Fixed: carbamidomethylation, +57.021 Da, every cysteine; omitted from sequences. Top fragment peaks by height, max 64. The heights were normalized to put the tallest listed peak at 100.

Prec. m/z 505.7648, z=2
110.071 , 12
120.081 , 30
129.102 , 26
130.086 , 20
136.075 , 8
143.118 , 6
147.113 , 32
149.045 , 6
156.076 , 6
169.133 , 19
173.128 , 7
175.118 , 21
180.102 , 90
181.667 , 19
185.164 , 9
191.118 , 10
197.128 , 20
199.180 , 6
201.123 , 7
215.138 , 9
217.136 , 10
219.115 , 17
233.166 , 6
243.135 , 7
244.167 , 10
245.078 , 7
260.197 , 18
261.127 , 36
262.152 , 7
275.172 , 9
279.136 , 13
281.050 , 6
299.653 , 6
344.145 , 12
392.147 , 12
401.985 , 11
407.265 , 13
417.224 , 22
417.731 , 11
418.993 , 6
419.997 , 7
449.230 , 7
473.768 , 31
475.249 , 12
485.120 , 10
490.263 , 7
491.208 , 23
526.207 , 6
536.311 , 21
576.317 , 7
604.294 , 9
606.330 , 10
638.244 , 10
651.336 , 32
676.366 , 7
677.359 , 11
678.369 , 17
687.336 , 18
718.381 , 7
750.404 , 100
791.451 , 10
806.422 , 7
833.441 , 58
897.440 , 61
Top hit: IM(ox)VDEFIK (prob. 99%)
PTMs: oxidation on M2; Elemental formula: C46H75N9O14S; Calculated mass: 1009.5154 Da; Precursor mass error: -0.4 ppm; Residues whose order the peaks leave open: none
Annotated peaks: 120.081: Imm-F; 129.102: y1-H2O; 130.086: y1-NH3; 147.113: y1; 197.128: b2-CH4SO; 260.197: y2; 261.127: b2; 344.145: int VDE; 392.147: int DEF; 407.265: y3; 473.768: parent-CH4SO²⁺; 536.311: y4; 651.336: y5; 687.336: b6-CH4SO; 750.404: y6; 833.441: y7-CH4SO; 897.440: y7

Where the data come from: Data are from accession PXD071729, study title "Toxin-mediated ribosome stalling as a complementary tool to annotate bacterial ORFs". Sampled organism(s): Mycobacterium tuberculosis H37Rv. Proteins were digested with trypsin. Mass spectrometer used: Orbitrap Eclipse.